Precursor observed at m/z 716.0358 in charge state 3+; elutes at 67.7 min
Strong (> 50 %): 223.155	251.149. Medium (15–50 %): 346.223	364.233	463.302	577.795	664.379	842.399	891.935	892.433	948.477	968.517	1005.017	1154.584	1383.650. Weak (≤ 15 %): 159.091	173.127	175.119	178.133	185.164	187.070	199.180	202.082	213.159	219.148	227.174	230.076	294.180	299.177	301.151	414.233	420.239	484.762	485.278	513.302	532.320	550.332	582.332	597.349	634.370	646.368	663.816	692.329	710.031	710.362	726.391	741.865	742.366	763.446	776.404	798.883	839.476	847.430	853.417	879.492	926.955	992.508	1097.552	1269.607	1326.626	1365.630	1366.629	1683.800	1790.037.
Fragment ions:
294.180	y2 +FK
597.349	y4 +RF
299.177	y4 2+
726.391	y5 +E
839.476	y6 +I
420.239	y6 2+
968.517	y7 +E
484.762	y7 2+
1097.552	y8 +E
1154.584	y9 +G
577.795	y9 2+
1269.607	y10 +D
1326.626	y11 +G
663.816	y11 2+
1383.650	y12 +G
692.329	y12 2+
741.865	y13 2+ +V
798.883	y14 2+ +N
1683.800	y15 +S
842.399	y15 2+
891.935	y16 2+ +V
948.477	y17 2+ +L
1005.017	y18 2+ +L
251.149	b2 +HL
364.233	b3 +L
463.302	b4 +V
550.332	b5 +S
664.379	b6 +N
763.446	b7 +V
992.508	b10 +GGD
853.417	b16 2+
926.955	b17 2+ +F
1365.630	y12-H2O
1366.629	y12-NH3
346.223	b3-H2O
532.320	b5-H2O
646.368	b6-H2O
223.155	a2
710.031	precursor-H2O 3+
710.362	precursor-NH3 3+
185.164	int LV-CO
187.070	int GE
199.180	int LL-CO
202.082	int SN
213.159	int LV
227.174	int LL
230.076	int GGD
301.151	int VSN
414.233	int LVSN
742.366	y13 2+ iso1
892.433	y16 2+ iso1
Proposed peptides:
- HLLVSNVGGDGEEIERFFK (99%)
Modifications: none
Calculated mass: 2145.0855 Da
Error: +0.0 ppm
Explained intensity: 91%
Bonds covered: 17 of 18
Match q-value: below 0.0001
Neutral mass: 2145.086 Da

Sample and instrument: This one is from Homo sapiens. Recorded for this sample: strain: HEK293; material: cell lysate; extract: GFP-Trap affinity pull-down. The protein sample was treated with trypsin for digestion. Spectra from Q Exactive HF-X, fragmentation method HCD.